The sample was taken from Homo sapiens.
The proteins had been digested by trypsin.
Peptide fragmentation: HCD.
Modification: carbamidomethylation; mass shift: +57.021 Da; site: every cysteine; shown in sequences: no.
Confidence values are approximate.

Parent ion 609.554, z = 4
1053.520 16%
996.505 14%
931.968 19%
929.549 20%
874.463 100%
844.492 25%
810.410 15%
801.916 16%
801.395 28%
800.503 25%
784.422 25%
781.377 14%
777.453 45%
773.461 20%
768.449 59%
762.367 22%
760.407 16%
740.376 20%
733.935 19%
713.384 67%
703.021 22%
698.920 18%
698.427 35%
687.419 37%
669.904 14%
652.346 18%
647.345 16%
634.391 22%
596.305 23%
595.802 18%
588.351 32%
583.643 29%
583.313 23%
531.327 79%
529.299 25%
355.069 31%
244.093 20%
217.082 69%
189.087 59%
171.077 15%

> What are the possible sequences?
SEIDQDPMGRETFELVGRLDK
Reliability: firm
Other possibilities: none found

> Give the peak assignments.
531.327 y4, 588.351 y5, 687.419 y6, 800.503 y7, 929.549 y8, 760.407 y13²⁺, 874.463 y15²⁺, 583.313 y15³⁺, 931.968 y16²⁺, 1053.520 y18²⁺, 740.376 y19³⁺, 217.082 b2, 189.087 a2, 244.093 int(DQ), 583.643 y15³⁺ iso1